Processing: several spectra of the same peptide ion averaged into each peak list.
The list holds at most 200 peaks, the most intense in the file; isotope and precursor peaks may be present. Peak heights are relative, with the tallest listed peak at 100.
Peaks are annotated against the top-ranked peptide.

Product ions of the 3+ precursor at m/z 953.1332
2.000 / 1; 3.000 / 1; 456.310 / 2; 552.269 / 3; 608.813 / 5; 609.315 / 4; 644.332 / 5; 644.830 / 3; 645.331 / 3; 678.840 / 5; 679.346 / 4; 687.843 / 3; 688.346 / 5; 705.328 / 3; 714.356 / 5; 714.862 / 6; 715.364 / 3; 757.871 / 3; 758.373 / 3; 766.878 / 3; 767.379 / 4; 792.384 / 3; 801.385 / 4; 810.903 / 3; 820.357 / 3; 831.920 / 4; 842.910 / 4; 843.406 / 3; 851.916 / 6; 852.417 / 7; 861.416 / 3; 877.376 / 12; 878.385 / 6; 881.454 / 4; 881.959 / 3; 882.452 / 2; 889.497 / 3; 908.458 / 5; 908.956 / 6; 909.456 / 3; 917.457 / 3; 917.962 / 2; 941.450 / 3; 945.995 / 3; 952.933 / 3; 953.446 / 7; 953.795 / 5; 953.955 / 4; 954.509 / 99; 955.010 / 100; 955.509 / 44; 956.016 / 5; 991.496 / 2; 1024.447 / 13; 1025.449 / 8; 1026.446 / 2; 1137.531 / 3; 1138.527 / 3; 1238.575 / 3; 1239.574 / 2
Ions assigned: 705.328 y6, 820.357 y7 +D, 877.376 y8 +G, 1024.447 y9 +F, 1137.531 y10 +L, 1238.575 y11 +T, 552.269 b10++, 608.813 b11++ +L, 644.332 b12++ +A, 687.843 b13++ +S, 766.878 b15++ +AS, 917.457 b18++ +STL, 678.840 b13-H2O++, 714.356 b14-H2O++, 757.871 b15-H2O++, 801.385 b16-H2O++, 851.916 b17-H2O++, 908.458 b18-H2O++, 609.315 b11++ M+1, 644.830 b12++ M+1, 645.331 b12++ M+2, 679.346 b13-H2O++ M+1, 714.862 b14-H2O++ M+1, 715.364 b14-H2O++ M+2, 758.373 b15-H2O++ M+1, 767.379 b15++ M+1, 852.417 b17-H2O++ M+1, 878.385 y8 M+1, 908.956 b18-H2O++ M+1, 909.456 b18-H2O++ M+2, 917.962 b18++ M+1, 1025.449 y9 M+1, 1026.446 y9 M+2, 1138.527 y10 M+1, 1239.574 y11 M+1
Leading candidate: SAILEHHSEVLASASSTLFGDDLSDQK
Confidence: 0.90
Chemical formula: C122H193N33O46 | Theoretical neutral mass: 2856.3777 Da | Share of listed intensity explained: 34%

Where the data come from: Species: Zea mays. Fragmentation: CID.